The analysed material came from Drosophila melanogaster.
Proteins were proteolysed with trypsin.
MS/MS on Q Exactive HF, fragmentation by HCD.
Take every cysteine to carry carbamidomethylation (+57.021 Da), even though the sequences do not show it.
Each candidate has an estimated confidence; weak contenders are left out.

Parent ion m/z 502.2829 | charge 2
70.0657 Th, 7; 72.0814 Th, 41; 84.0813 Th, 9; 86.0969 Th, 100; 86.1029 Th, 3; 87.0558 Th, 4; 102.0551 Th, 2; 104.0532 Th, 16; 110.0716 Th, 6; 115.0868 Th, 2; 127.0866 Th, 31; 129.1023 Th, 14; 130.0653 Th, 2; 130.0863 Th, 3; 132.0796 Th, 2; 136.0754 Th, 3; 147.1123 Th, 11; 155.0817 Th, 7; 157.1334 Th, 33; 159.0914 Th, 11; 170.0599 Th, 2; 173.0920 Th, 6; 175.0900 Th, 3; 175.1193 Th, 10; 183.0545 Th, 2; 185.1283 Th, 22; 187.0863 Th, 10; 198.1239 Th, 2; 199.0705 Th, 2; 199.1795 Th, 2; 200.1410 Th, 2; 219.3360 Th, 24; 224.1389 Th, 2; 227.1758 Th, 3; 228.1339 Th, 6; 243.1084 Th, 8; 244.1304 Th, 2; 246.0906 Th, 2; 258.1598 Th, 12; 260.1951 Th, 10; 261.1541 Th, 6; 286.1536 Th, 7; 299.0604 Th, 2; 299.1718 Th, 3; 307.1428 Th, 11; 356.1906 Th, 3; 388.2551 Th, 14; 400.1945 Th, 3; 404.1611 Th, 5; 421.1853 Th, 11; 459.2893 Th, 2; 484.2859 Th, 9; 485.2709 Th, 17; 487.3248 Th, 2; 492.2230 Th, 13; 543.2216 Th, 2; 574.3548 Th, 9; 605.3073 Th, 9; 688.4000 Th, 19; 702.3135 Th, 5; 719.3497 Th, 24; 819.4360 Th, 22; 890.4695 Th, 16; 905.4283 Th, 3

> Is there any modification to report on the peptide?
Modifications to report: none.

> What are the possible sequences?
IAMNSVGAIK - high

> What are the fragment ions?
147.1123 is y1 | 260.1951 is y2 | 388.2551 is y4 | 487.3248 is y5 | 574.3548 is y6 | 688.4000 is y7 | 819.4360 is y8 | 890.4695 is y9 | 185.1283 is b2 | 129.1023 is y1-H2O | 130.0863 is y1-NH3 | 157.1334 is a2 | 228.1339 is internal VGA | 244.1304 is internal SVG | 246.0906 is internal MN | 404.1611 is internal AMNS | 72.0814 is imm(V) | 84.0813 is imm(K-NH3) | 86.0969 is imm(L/I) | 87.0558 is imm(N) | 104.0532 is imm(M)
Probably mixed in: VWNLANCK (2+, m/z 502.75): 286.1536 is b2 | 307.1428 is y2 | 400.1945 is b3 | 421.1853 is y3 | 492.2230 is y4 | 605.3073 is y5 | 719.3497 is y6 | 905.4283 is y7